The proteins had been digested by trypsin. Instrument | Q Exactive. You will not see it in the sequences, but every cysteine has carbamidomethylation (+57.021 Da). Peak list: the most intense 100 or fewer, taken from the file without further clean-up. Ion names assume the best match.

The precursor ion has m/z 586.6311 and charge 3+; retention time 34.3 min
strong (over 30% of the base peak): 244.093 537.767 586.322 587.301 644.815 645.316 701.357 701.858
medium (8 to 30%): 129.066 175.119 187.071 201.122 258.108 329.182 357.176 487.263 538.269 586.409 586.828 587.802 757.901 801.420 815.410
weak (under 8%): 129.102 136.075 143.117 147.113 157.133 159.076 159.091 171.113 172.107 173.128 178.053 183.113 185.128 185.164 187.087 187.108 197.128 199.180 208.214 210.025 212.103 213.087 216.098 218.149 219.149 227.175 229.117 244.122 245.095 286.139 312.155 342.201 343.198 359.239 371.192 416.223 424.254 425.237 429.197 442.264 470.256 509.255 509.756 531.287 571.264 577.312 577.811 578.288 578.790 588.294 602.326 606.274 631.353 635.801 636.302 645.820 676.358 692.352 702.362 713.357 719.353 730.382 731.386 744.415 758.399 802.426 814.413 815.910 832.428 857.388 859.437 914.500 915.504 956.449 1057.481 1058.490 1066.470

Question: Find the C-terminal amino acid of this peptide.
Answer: Residue: arginine (R).

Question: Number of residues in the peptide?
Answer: It has 18 residues.

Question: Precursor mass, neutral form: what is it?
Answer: The calculation (m/z − 1.00728) × 3 returns 1756.871 Da.

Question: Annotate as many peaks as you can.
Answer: y1 +R at 175.119, y5 at 487.263, y7 +TR at 744.415, y8²⁺ +S at 416.223, y10²⁺ +GE at 509.255, y11²⁺ +G at 537.767, y13²⁺ +DV at 644.815, y14²⁺ +I at 701.357, y15²⁺ +L at 757.901, y16²⁺ +D at 815.410, b2 +GA at 129.066, b3 +D at 244.093, b4 +L at 357.176, b5 +I at 470.256, b15²⁺ at 713.357, y8-NH3 at 814.413, y12-H2O²⁺ at 578.288, y13-H2O²⁺ at 635.801, y13-NH3²⁺ at 636.302, y14-H2O²⁺ at 692.352, a3 at 216.098, a4 at 329.182, a5 at 442.264, int AS at 159.076, int LI-CO at 199.180, int DL-CO at 201.122, int LI at 227.175, int DL at 229.117, int DLI at 342.201, b3 M+1 at 245.095, y10²⁺ M+1 at 509.756, y11²⁺ M+1 at 538.269, y12-H2O²⁺ M+1 at 578.790, y13²⁺ M+1 at 645.316, y13²⁺ M+2 at 645.820, y14²⁺ M+1 at 701.858, y14²⁺ M+2 at 702.362, y15²⁺ M+1 at 758.399, y16²⁺ M+1 at 815.910

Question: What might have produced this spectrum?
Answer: GADLIDVGGESTRPGASR (0.99)
Likely co-fragmented peptide: DAAIAQAGDLAR, charge 2, m/z 586.30; its peaks: b2 at 187.071, b3 at 258.108, y3 at 359.239, b4 at 371.192, y5 at 531.287, y6 at 602.326, y7 at 730.382, y8 at 801.420, y9 at 914.500